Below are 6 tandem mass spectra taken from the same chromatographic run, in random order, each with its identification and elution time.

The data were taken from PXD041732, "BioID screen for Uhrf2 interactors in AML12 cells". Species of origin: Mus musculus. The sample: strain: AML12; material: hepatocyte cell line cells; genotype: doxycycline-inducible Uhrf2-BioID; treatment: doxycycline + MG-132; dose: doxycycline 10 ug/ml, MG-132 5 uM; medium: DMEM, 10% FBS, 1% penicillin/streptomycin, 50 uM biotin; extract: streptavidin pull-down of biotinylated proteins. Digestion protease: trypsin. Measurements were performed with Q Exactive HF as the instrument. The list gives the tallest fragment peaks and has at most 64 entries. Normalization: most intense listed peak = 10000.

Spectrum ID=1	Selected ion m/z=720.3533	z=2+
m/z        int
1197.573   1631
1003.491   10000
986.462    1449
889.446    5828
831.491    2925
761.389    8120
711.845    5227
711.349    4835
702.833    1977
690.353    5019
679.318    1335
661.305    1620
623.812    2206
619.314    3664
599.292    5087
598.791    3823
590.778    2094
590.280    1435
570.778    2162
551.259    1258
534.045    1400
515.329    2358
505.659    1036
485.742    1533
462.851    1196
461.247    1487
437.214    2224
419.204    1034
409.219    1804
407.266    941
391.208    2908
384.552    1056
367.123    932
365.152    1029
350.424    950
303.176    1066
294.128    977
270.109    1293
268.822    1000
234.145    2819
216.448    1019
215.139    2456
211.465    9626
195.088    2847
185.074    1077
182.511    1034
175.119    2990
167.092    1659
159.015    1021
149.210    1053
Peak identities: 175.119 y1, 303.176 y2, 461.247 y4, 619.314 y6, 690.353 y7, 761.389 y8, 889.446 y9, 1003.491 y10, 570.778 y11^2+, 1197.573 y12, 599.292 y12^2+, 437.214 b4, 551.259 b5, 679.318 b6, 986.462 y10-17, 590.280 y12-18^2+, 590.778 y12-17^2+, 419.204 b4-18, 661.305 b6-18, 215.139 a2, 409.219 a4, 711.349 prec-18^2+, 711.845 prec-17^2+, 167.092 internal GH-28, 195.088 internal GH
Hits:
1. ELGHNQAASASAQR, 0.99
Elution time: 19.1 minutes

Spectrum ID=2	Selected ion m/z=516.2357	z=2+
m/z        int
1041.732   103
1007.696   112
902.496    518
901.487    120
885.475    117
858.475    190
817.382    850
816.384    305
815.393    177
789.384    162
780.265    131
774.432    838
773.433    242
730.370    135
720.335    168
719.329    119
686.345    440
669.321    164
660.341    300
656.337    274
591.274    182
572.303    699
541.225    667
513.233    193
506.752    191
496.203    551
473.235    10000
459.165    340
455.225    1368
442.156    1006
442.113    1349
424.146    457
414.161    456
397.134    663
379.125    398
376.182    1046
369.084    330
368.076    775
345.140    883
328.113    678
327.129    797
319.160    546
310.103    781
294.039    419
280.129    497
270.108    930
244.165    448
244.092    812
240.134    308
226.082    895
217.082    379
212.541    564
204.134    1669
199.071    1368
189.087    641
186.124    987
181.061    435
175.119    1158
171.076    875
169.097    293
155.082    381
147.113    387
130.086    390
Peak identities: 147.113 y1, 204.134 y2, 319.160 y3, 376.182 y4, 473.235 y5, 572.303 y6, 686.345 y7, 815.393 y8, 217.082 b2, 130.086 y1-17, 186.124 y2-18, 455.225 y5-18, 669.321 y7-17, 199.071 b2-18, 328.113 b3-18, 442.156 b4-18, 541.225 b5-18, 189.087 a2, 155.082 internal PG, 226.082 internal EN-18, 244.092 internal EN, 270.108 internal PGD, 327.129 internal PGDG
Hits:
1. ESENVPGDGK, 0.99
Elution time: 17.9 minutes

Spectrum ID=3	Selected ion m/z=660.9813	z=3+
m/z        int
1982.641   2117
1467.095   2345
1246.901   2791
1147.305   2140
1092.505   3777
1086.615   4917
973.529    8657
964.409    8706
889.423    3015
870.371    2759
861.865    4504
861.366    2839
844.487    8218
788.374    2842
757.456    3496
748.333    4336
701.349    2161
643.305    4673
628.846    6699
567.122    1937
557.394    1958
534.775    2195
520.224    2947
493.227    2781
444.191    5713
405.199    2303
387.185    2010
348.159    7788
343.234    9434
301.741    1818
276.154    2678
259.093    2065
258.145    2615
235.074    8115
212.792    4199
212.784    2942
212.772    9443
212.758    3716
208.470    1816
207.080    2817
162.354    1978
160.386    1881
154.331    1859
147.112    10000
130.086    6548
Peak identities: 147.112 y1, 276.154 y2, 405.199 y3, 520.224 y4, 748.333 y6, 964.409 y8, 1092.505 y9, 870.371 y15^2+, 701.349 b6, 788.374 b7, 889.423 b8, 130.086 y1-17, 258.145 y2-18, 387.185 y3-18, 861.366 y15-18^2+, 861.865 y15-17^2+
Hits:
1. KLQSEDSTKSEEVDEEK, 0.99
Elution time: 22.1 minutes

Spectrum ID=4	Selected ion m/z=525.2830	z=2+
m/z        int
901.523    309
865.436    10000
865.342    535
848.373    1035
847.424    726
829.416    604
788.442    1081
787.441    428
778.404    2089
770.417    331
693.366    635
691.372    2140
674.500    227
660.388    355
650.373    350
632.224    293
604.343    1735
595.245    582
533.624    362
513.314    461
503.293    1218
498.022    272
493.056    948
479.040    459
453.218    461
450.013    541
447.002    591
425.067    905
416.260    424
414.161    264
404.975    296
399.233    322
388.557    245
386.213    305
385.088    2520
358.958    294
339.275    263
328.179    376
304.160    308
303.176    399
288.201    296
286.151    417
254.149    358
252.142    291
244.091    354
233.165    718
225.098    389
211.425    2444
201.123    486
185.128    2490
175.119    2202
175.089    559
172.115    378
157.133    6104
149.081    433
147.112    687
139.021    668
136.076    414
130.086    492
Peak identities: 175.119 y1, 303.176 y2, 416.260 y3, 503.293 y4, 604.343 y5, 691.372 y6, 778.404 y7, 865.436 y8, 185.128 b2, 286.151 y2-17, 399.233 y3-17, 847.424 y8-18, 254.149 b3-18, 157.133 a2, 201.123 internal LS
Hits:
1. ALSSSTSLQR, 0.99
Elution time: 27.0 minutes

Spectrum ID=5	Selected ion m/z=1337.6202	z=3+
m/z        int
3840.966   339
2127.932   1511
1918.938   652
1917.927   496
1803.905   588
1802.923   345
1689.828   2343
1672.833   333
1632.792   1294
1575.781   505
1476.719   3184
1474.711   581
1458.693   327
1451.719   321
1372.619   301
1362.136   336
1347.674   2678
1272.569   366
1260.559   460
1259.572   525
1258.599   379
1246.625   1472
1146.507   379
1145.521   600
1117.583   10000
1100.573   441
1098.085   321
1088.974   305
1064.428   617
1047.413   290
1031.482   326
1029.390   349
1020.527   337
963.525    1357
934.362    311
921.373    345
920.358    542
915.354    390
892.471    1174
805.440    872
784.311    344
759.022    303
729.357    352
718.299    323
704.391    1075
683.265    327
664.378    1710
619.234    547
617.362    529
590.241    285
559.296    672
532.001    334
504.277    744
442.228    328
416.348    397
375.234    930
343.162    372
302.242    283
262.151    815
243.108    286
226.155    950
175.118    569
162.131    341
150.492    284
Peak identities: 175.118 y1, 262.151 y2, 375.234 y3, 504.277 y4, 617.362 y5, 704.391 y6, 805.440 y7, 892.471 y8, 1020.527 y9, 1117.583 y10, 559.296 y10^2+, 1246.625 y11, 1347.674 y12, 1476.719 y13, 1575.781 y14, 1632.792 y15, 1689.828 y16, 1802.923 y17, 1917.927 y18, 590.241 b6, 718.299 b7, 1064.428 b10, 1458.693 y13-18, 1047.413 b10-17, 226.155 internal PK, 243.108 internal NQ, 343.162 internal DLGG, 619.234 internal PEYND, 729.357 internal PKPEYN, 1918.938 y18 isotope
Hits:
1. STGTENQTMNPKPEYNDSVDLGGVETEPQSTSLEISR, 0.99
Elution time: 64.4 minutes

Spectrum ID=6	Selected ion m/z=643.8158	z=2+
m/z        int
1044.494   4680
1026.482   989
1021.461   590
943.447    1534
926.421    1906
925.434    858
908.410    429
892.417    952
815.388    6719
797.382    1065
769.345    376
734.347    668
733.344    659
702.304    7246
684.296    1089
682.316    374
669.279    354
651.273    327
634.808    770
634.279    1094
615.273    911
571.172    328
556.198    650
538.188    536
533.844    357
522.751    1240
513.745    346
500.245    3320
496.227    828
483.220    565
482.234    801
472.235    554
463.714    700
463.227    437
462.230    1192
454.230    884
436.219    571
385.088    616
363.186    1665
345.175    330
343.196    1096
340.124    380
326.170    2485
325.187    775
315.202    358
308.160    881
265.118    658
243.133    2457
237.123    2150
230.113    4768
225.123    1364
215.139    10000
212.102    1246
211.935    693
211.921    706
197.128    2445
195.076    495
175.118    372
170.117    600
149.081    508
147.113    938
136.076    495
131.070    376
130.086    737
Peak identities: 147.113 y1, 363.186 y3, 500.245 y4, 615.273 y5, 702.304 y6, 815.388 y7, 943.447 y8, 1044.494 y9, 522.751 y9^2+, 243.133 b2, 472.235 b4, 130.086 y1-17, 345.175 y3-18, 482.234 y4-18, 483.220 y4-17, 684.296 y6-18, 797.382 y7-18, 925.434 y8-18, 926.421 y8-17, 463.714 y8-17^2+, 1026.482 y9-18, 513.745 y9-18^2+, 225.123 b2-18, 326.170 b3-18, 454.230 b4-18, 215.139 a2, 634.808 prec-18^2+, 212.102 internal TQ-18, 230.113 internal TQ, 325.187 internal ITQ-18, 340.124 internal SDH, 343.196 internal ITQ
Hits:
1. EITQISDHSEK, 0.99
Elution time: 25.5 minutes